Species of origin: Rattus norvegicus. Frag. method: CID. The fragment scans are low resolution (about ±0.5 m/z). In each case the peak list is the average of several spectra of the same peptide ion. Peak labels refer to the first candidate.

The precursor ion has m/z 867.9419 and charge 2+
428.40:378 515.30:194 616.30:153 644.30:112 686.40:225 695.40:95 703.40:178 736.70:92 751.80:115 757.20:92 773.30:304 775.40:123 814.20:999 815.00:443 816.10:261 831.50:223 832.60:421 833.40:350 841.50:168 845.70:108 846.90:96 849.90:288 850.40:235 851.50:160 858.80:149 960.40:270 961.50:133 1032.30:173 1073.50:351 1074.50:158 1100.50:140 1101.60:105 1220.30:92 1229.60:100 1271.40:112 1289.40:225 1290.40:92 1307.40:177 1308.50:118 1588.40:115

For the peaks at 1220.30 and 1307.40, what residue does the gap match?
Observed difference: 87.10. Matching residue: serine (S). Residue mass: 87.03.

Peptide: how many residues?
Number of residues: 16.

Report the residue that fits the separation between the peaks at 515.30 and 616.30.
Taking the difference yields 101.00, in agreement with threonine (T), residue mass 101.05.

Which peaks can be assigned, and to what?
428.40 y4, 515.30 y5, 616.30 y6, 703.40 y7, 831.50 y8, 960.40 y9, 1073.50 y10, 1229.60 y12, 695.40 y13^2, 751.80 y14^2, 775.40 b7, 1032.30 b9, 1220.30 b11, 1307.40 b12, 644.30 b6-18, 757.20 b7-18, 1289.40 b12-18, 686.40 y7-17 or y13-18^2, 858.80 p-18^2, 961.50 y9 isotope, 1074.50 y10 isotope, 1290.40 b12-18 isotope, 1308.50 b12 isotope

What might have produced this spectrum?
MTIC[Carbamidomethyl]GVLEQSTSPALK (prob. 0.99)